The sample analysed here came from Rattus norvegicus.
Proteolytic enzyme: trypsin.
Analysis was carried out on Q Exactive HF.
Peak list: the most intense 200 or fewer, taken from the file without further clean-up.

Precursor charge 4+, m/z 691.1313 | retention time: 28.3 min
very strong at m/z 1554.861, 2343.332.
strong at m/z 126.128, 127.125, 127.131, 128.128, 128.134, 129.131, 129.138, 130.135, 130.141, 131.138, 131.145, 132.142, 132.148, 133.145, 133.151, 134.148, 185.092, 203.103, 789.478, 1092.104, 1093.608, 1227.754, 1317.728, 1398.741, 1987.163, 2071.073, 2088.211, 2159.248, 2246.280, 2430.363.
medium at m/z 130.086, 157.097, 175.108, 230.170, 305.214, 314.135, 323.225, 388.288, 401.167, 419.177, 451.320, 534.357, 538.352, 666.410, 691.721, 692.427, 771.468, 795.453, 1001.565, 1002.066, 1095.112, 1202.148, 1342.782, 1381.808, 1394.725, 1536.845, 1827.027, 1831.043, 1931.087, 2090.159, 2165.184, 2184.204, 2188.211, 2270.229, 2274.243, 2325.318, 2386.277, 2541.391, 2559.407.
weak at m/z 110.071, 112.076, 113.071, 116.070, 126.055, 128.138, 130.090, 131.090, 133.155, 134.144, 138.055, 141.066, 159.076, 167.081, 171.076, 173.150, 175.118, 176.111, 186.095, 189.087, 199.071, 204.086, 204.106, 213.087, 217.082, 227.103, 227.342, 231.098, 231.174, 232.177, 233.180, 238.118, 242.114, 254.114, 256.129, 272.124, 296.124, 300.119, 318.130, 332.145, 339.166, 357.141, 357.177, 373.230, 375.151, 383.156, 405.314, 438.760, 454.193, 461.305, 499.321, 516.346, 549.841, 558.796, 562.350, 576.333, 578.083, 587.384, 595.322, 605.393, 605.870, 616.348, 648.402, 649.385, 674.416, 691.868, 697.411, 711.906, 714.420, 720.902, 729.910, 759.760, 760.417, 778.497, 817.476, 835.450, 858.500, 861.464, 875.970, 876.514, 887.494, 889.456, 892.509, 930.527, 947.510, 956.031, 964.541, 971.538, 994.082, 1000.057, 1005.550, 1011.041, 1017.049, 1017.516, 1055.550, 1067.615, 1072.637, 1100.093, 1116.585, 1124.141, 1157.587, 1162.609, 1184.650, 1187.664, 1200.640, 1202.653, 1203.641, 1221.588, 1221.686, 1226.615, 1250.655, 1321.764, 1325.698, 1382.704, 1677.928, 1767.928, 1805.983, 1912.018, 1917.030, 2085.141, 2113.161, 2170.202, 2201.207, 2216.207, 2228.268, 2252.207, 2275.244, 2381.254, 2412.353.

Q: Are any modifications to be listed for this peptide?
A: Yes, it is modified: a TMTpro tag on K9, a TMTpro tag on K13 and a TMTpro tag on K17.

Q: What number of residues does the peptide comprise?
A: Number of residues: 17.

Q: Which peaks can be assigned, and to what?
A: y1 +K(tmtpro) at 451.320, y2 +S at 538.352, y3 +Q at 666.410, y4 +E at 795.453, y5 +K(tmtpro) at 1227.754, y6 +D at 1342.782, y8 +PD at 1554.861, y9 +K(tmtpro) at 1987.163, y9²⁺ at 994.082, y10 +T at 2088.211, y11 +A at 2159.248, y12 +S at 2246.280, y13 +P at 2343.332, y14 +S at 2430.363, y15 +E at 2559.407, y16³⁺ +T at 887.494, b2 +TT at 203.103, b3 +E at 332.145, b4 +S at 419.177, y3-H2O at 648.402, y3-NH3 at 649.385, y5-NH3²⁺ at 605.870, y8-H2O at 1536.845, y12-H2O at 2228.268, y13-H2O at 2325.318, y14-H2O at 2412.353, y15-H2O at 2541.391, b2-H2O at 185.092, b3-H2O at 314.135, b4-H2O at 401.167, b9-H2O²⁺ at 595.322, a2 at 175.108, int(SA-H2O) at 141.066, int(SA) at 159.076, int(ES-CO) at 189.087, int(ES-H2O) at 199.071, int(PD) at 213.087, int(ES) at 217.082, int(TE) at 231.098, int(PSA-H2O) at 238.118, int(SPS-H2O) at 254.114, int(PSA) at 256.129, int(SPS) at 272.124, int(TES-H2O) at 300.119, int(TES) at 318.130, int(PSAT) at 357.177, int(TK(tmtpro)-H2O) at 516.346, int(TK(tmtpro)) at 534.357, int(K(tmtpro)E) at 562.350, int(ATK(tmtpro)-H2O) at 587.384, int(ATK(tmtpro)) at 605.393, int(SATK(tmtpro)) at 692.427, int(K(tmtpro)PDD) at 760.417, int(PSATK(tmtpro)) at 789.478, int(PDDK(tmtpro)E) at 889.456, int(PDDK(tmtpro)EQ) at 1017.516, tag ion at 305.214, tag reporter at 126.128, tag reporter at 127.125, tag reporter at 127.131, tag reporter at 128.128, tag reporter at 128.134, tag reporter at 128.138, tag reporter at 129.131, tag reporter at 129.138, tag reporter at 130.135, tag reporter at 130.141, tag reporter at 131.138, tag reporter at 131.145, tag reporter at 132.142, tag reporter at 132.148, tag reporter at 133.145, tag reporter at 133.151, tag reporter at 133.155, tag reporter at 134.144, tag reporter at 134.148, a2 iso1 at 176.111, b2-H2O iso1 at 186.095, b2 iso1 at 204.106

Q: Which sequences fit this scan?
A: TTESPSATK(tmtpro)PDDK(tmtpro)EQSK(tmtpro)
P(correct): 0.99
Close rivals: n/a

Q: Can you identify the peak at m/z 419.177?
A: m/z 419.177 is assigned as b4, that is, the first 4 residues (TTES), charge 1+.

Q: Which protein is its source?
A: Microtubule-associated protein 6 (Map6, Q63560), residues 587 to 603.

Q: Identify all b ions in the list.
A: b2, b3 and b4.

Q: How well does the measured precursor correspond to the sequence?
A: A theoretical m/z of 691.1314 puts the error at -0.1 ppm.